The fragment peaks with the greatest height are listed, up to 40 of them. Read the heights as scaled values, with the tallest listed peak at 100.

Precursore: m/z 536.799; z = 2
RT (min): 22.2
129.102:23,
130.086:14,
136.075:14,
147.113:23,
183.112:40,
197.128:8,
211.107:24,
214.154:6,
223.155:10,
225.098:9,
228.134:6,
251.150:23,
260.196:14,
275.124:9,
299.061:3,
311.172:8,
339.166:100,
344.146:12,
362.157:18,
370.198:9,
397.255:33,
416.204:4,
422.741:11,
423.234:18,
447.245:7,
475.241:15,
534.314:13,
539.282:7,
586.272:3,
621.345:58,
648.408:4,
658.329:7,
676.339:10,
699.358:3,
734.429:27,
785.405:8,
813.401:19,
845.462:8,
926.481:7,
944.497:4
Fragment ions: 129.102 (y1-H2O+), 130.086 (y1-NH3+), 147.113 (y1+), 183.112 (a2+), 211.107 (b2+), 223.155 (internal HL-CO), 225.098 (internal SH), 228.134 (internal VQ), 251.150 (internal HL), 260.196 (y2+), 275.124 (internal HH), 311.172 (y5++), 339.166 (b3+), 344.146 (internal SHH-H2O), 362.157 (internal SHH), 397.255 (y3+), 422.741 (y7-H2O++), 423.234 (y7-NH3++), 475.241 (internal ISHH), 534.314 (y4+), 539.282 (b5+), 621.345 (y5+), 658.329 (b6-H2O+), 676.339 (b6+), 734.429 (y6+), 785.405 (a7+), 813.401 (b7+), 845.462 (y7-NH3+), 926.481 (b8+)
Hits:
- (-17.03)-QVQISHHLK (confidence 99%)
Modified residues: cyclisation to pyroglutamate on the N-terminus
Calculated mass: 1071.5825 Da
Backbone bonds with an ion: 7 of 8
Protein: Nucleoporin NUP49/NSP49 (NUP49, Q02199)
Organism: Saccharomyces cerevisiae
Residues whose order the peaks leave open: Q1-V2

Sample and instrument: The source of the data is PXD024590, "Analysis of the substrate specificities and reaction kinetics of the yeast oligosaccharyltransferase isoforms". Sample source (organism): Saccharomyces cerevisiae. Sample conditions: strain: BY4742 derivative; material: purified oligosaccharyltransferase complex; genotype: OST3 complex only (ost6 deletion, OST3 overexpression, OST4-1D4 tag); extract: tryptic peptides, EndoH deglycosylated. The protease used was trypsin. The spectra come from Q Exactive, and fragmentation was by HCD.